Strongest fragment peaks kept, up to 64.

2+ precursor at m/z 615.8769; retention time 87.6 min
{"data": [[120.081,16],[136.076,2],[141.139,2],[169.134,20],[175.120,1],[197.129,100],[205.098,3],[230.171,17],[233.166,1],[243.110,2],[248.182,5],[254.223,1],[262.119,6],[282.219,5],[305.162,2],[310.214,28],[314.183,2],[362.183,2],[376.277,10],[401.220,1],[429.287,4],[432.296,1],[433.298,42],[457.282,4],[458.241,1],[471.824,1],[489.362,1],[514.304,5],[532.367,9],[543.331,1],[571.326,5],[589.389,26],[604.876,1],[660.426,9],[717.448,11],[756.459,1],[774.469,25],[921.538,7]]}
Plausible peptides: {"LVMLGAGGVGK(tmt)": 0.80, "LVMLGGAGVGK(tmt)": 0.20}
Observed mass: 1229.739 Da
Peak annotations (best match): 230.171 [cleaved tag]; 243.110 [int GAGG]; 376.277 [y1]; 401.220 [int VMLG]; 429.287 [a4]; 433.298 [y2]; 457.282 [b4]; 514.304 [b5]; 532.367 [y3]; 589.389 [y4]; 717.448 [y6]; 774.469 [y7]

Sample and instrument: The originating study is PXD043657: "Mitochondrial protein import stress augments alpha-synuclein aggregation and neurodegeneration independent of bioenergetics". Taxonomy: Mus musculus. Protein digestion was performed with trypsin. Analysis was carried out on Orbitrap Fusion Lumos.